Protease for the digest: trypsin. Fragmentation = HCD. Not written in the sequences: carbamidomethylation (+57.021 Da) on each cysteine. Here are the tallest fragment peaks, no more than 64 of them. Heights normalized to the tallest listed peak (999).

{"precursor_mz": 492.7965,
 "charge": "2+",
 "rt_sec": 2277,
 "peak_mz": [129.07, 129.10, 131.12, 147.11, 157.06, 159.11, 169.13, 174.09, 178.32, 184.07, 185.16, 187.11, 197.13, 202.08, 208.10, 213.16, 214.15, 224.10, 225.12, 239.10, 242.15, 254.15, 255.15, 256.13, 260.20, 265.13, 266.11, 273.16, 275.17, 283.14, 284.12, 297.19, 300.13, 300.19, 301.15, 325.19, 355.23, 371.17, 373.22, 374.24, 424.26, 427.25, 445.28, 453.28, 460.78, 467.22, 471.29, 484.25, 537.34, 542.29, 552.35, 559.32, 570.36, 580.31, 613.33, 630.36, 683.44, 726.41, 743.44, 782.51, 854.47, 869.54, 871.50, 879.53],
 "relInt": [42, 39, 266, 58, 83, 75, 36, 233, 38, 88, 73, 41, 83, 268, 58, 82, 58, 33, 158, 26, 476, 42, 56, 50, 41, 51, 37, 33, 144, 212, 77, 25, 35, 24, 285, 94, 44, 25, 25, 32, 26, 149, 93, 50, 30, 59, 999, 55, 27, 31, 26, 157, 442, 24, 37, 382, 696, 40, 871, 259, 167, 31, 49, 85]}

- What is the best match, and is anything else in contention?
  LQLANGQLK
Confidence in the match: 0.99

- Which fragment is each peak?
  129.10 = y1-H2O, 147.11 = y1, 214.15 = a2, 225.12 = b2-NH3, 242.15 = b2, 260.20 = y2, 300.13 = internal NGQ, 355.23 = b3, 371.17 = internal ANGQ, 445.28 = y4, 542.29 = y5-NH3, 559.32 = y5, 580.31 = b6-NH3, 613.33 = y6-NH3, 630.36 = y6, 726.41 = y7-NH3, 743.44 = y7, 854.47 = y8-NH3, 871.50 = y8
Probably co-isolated: NSVIVPVGAK (2+), giving 202.08 = b2, 275.17 = y3, 301.15 = b3, 374.24 = y4, 471.29 = y5, 570.36 = y6, 683.44 = y7, 782.51 = y8, 869.54 = y9